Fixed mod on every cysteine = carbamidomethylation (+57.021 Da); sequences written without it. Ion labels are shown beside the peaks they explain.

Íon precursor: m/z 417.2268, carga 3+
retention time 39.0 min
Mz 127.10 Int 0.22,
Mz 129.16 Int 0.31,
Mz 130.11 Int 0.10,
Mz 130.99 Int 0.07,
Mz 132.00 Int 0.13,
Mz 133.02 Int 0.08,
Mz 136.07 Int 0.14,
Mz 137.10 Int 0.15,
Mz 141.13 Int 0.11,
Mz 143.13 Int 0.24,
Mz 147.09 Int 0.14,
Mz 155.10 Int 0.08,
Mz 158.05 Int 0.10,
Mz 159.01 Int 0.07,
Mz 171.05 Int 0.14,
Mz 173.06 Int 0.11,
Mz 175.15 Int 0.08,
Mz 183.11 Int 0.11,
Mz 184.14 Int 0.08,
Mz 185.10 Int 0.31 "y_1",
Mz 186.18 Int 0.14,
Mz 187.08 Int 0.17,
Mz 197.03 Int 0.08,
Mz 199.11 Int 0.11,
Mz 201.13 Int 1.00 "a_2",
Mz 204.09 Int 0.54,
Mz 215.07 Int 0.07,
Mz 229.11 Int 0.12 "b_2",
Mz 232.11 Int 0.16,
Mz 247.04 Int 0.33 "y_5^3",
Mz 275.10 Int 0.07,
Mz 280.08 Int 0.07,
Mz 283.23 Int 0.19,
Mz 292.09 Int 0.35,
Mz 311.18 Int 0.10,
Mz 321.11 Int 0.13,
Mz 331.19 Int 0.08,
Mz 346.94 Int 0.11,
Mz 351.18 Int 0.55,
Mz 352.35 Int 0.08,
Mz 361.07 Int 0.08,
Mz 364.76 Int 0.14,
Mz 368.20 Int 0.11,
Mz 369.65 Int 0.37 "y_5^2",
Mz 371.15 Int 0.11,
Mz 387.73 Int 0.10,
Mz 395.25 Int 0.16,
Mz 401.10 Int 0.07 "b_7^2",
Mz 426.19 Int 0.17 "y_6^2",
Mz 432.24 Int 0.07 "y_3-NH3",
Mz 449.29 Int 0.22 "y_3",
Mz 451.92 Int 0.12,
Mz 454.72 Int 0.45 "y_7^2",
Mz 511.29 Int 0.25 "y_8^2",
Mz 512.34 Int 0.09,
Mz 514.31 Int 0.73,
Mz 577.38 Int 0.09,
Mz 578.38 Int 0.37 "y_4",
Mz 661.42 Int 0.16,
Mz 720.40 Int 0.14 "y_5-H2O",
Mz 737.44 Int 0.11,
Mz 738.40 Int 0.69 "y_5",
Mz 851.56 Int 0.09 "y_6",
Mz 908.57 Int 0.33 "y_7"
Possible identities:
#1 DLLGLCEQK[Label:13C(6)15N(2)]R[Label:13C(6)15N(4)], probability 99%
Chemical formula: C39[13C]12H90N10[15N]6O17S
Error: -2.4 ppm
Bond coverage: 7 of 9
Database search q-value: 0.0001
Observed mass: 1248.659 Da

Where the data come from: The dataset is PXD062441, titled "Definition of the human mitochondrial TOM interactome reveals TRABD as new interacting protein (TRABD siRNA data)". The biological material was derived from Homo sapiens. The sample: strain: HEK293 Flp-In T-REx; material: whole cell lysate; medium: SILAC DMEM high glucose with 10% dialyzed FBS; time: 72 h after siRNA transfection; silac mix: TRABD siRNA versus non-targeting siRNA. Proteins were subjected to digestion with trypsin. Data were collected with HCD fragmentation on Orbitrap Ascend. Low-resolution MS/MS; allow 0.5 m/z on fragment masses.